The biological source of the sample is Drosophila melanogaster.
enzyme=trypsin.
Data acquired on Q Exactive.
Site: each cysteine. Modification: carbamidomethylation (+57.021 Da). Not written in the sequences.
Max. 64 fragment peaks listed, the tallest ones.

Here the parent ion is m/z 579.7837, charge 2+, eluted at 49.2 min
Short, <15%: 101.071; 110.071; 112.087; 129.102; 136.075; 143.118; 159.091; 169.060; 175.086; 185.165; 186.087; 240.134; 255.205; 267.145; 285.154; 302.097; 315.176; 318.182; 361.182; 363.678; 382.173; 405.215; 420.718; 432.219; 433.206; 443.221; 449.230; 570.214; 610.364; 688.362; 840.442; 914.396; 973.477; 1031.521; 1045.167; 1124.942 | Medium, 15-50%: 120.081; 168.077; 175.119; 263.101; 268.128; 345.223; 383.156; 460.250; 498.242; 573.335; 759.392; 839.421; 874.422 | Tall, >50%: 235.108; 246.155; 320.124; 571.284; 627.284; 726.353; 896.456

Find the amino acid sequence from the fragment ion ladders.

Precursor record: m/z 579.7837 | charge 2+ | neutral mass 1157.553 Da.

The y ions, taken from the C-terminus, build up from water plus a proton (19.018):
y1 175.119: +156.101 = R
y2 246.155: +71.036 = A
y3 361.182: +115.027 = D
y4 498.242: +137.060 = H
y5 627.284: +129.042 = E
y6 726.353: +99.069 = V
y8 896.456: +170.103 = perhaps A + V, or G + L/I (order unknown)
Final y -> MH+: 262.10 = perhaps D + F (order unknown)

b ions, from the N-terminus, starting at a proton (1.007):
b2 263.101: +262.094 = perhaps D + F, or M + M (order unknown)
b3 320.124: +57.023 = G
b4 433.206: +113.082 = L/I

That gives {262.094}GLVEHDAR; these steps do not settle the rest. Read L as L or I.

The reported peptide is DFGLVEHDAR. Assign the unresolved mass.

- DF: calculated 262.095, observed 262.094
The peptide's calculated mass is 1157.547 Da.

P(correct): 0.90
Peak annotations: 175.119 (y1) | 246.155 (y2) | 361.182 (y3) | 498.242 (y4) | 627.284 (y5) | 726.353 (y6) | 363.678 (y6^2+) | 896.456 (y8) | 263.101 (b2) | 320.124 (b3) | 433.206 (b4) | 235.108 (a2) | 405.215 (a4) | 318.182 (int(FGL)) | 110.071 (Imm-H) | 112.087 (Imm-R-NH3) | 120.081 (Imm-F)